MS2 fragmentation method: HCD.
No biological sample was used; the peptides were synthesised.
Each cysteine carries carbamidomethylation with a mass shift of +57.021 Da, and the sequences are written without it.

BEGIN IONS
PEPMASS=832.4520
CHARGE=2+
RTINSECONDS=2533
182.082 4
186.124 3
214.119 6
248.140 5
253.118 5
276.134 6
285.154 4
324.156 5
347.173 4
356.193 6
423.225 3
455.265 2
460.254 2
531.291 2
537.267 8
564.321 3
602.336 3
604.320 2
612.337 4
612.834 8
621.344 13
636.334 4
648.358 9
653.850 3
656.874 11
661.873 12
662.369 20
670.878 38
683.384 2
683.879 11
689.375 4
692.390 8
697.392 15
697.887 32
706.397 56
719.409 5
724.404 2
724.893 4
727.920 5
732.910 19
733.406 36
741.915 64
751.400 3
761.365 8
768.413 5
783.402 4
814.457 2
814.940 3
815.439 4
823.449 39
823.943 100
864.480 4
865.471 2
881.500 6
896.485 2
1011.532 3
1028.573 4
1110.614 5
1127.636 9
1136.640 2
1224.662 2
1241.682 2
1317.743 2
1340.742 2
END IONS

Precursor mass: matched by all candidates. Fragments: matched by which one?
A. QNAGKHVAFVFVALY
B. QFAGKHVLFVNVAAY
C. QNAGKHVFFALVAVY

(B)
Matched b and y ions: 6 for A, 22 for B and 7 for C.

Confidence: 99%
Assignments: 182.082 (y1), 186.124 (internal GK), 214.119 (internal VN), 248.140 (a2), 253.118 (y2), 276.134 (b2), 285.154 (internal NVA), 324.156 (y3), 347.173 (b3), 356.193 (internal NVAA), 423.225 (y4), 460.254 (internal FVNV), 537.267 (y5), 564.321 (b10++), 612.337 (b11-H2O++), 612.834 (b11-NH3++), 621.344 (b11++), 636.334 (y6), 661.873 (b12-H2O++), 662.369 (b12-NH3++), 670.878 (b12++), 697.392 (b13-H2O++), 697.887 (b13-NH3++), 706.397 (b13++), 732.910 (b14-H2O++), 733.406 (b14-NH3++), 741.915 (b14++), 768.413 (b7), 783.402 (y7), 823.449 (precursor-H2O++), 823.943 (precursor-NH3++), 864.480 (b8-NH3), 881.500 (b8), 896.485 (y8), 1011.532 (b9-NH3), 1028.573 (b9), 1110.614 (b10-NH3), 1127.636 (b10), 1224.662 (b11-NH3), 1241.682 (b11), 1317.743 (y12), 1340.742 (b12)